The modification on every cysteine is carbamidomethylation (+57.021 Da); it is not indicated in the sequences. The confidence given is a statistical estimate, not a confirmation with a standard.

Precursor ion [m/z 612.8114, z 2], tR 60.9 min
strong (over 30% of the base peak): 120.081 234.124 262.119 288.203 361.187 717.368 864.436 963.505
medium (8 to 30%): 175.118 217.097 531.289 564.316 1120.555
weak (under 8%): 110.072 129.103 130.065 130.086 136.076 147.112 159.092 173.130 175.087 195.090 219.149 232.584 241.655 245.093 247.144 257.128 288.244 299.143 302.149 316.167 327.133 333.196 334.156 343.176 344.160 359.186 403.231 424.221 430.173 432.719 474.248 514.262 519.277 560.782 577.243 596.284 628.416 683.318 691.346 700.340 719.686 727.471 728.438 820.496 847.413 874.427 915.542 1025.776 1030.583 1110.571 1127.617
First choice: NFVFWQDIR
Estimated confidence: very strong, 99%
Mods: none
Precursor error: -0.4 ppm
Matched intensity: 81%
Backbone bonds with an ion: 8 of 8
Protein match: Oxysterol-binding protein-related protein 6 (OSBPL6, Q9BZF3)
Protein's organism: Homo sapiens
Order taken from the database: none
Assigned peaks: imm F = 120.081, imm W = 159.092, y1 = 175.118, internal FV-28 = 219.149, a2 = 234.124, b2-17 = 245.093, internal FV = 247.144, b2 = 262.119, y2 = 288.203, a3 = 333.196, internal FW = 334.156, b3-18 = 343.176, b3-17 = 344.160, y5^2 = 359.186, b3 = 361.187, y3 = 403.231, internal WQD = 430.173, y6^2 = 432.719, y4-17 = 514.262, y4 = 531.289, internal FWQD = 577.243, y5-17 = 700.340, y5 = 717.368, y6-17 = 847.413, y6 = 864.436, y7 = 963.505, y8 = 1110.571

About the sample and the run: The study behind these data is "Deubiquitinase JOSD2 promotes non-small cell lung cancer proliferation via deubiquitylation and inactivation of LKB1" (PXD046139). The sample was sourced from Homo sapiens. The study asks how the deubiquitinase JOSD2 promotes non-small cell lung cancer growth, and it identifies LKB1 as a substrate whose kinase activity JOSD2 suppresses. Digest: trypsin. Instrument: Q Exactive Plus (fragmentation by HCD).